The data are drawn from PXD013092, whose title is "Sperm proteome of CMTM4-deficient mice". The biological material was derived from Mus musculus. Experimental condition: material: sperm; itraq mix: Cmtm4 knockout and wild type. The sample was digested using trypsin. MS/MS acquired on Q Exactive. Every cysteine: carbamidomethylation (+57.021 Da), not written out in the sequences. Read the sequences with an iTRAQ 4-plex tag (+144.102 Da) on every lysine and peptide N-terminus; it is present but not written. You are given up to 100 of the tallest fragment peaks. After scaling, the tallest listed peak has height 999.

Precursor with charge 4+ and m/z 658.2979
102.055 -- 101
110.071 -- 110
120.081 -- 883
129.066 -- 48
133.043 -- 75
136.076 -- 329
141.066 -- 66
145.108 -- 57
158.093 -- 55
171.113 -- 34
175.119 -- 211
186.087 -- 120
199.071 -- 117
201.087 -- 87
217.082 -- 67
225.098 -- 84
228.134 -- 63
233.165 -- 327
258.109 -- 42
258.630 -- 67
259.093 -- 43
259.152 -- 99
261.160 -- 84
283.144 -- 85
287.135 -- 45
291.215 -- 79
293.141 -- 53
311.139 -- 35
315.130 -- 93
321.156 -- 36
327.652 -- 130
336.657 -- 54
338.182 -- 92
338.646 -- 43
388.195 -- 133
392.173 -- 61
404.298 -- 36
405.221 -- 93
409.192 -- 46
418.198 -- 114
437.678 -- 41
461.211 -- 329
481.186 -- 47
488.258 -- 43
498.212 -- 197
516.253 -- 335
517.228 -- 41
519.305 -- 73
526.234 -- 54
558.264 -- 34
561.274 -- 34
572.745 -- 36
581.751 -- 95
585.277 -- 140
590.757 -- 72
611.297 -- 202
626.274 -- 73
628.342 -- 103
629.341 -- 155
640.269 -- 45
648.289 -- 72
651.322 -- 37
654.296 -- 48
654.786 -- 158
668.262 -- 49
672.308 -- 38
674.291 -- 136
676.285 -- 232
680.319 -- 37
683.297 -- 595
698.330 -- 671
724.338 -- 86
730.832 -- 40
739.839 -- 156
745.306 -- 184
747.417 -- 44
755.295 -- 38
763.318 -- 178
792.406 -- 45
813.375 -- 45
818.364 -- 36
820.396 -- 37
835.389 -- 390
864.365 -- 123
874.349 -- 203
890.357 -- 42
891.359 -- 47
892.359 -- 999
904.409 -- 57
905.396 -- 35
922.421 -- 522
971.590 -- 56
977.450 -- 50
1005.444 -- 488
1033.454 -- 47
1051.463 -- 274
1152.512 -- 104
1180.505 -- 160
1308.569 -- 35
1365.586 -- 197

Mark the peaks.
* 102.06 = imm E
* 110.07 = imm H
* 120.08 = imm F
* 129.07 = internal GA
* 133.04 = imm C(cam)
* 136.08 = imm Y
* 145.11 = whole tag
* 158.09 = y(1)-NH3
* 171.11 = internal IG
* 175.12 = y(1)
* 186.09 = internal GGA
* 199.07 = internal SE-H2O
* 201.09 = internal AE
* 217.08 = internal SE
* 225.10 = internal SH
* 228.13 = internal IGG
* 233.17 = internal LF-CO
* 258.11 = internal EQ
* 259.09 = internal EE
* 259.15 = b(1)
* 261.16 = internal LF
* 315.13 = internal GGAE
* 321.16 = y(2)-NH3
* 338.18 = y(2)
* 388.20 = b(2)
* 409.19 = y(6)-H2O++
* 418.20 = y(6)++
* 481.19 = y(3)-NH3
* 488.26 = a(3)
* 498.21 = y(3)
* 516.25 = b(3)
* 517.23 = y(8)-H2O++
* 526.23 = y(8)++
* 581.75 = y(9)-H2O++
* 590.76 = y(9)++
* 611.30 = y(4)
* 626.27 = y(10)++
* 648.29 = a(4)
* 654.79 = y(11)++
* 674.29 = y(12)-H2O++
* 676.29 = b(4)
* 680.32 = y(5)-H2O
* 683.30 = y(12)++
* 698.33 = y(5)
* 730.83 = y(13)-H2O++
* 739.84 = y(13)++
* 745.31 = b(5)-H2O
* 763.32 = b(5)
* 813.38 = y(14)++
* 818.36 = y(6)-NH3
* 835.39 = y(6)
* 864.37 = a(6)
* 874.35 = b(6)-H2O
* 892.36 = b(6)
* 904.41 = y(7)-H2O
* 905.40 = y(7)-NH3
* 922.42 = y(7)
* 977.45 = a(7)
* 1005.44 = b(7)
* 1033.45 = y(8)-H2O
* 1051.46 = y(8)
* 1152.51 = b(8)
* 1180.51 = y(9)
* 1308.57 = y(11)
* 1365.59 = y(12)

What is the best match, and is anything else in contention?
NEQCSELFIGGAEESHSLCYR
Estimated confidence: very strong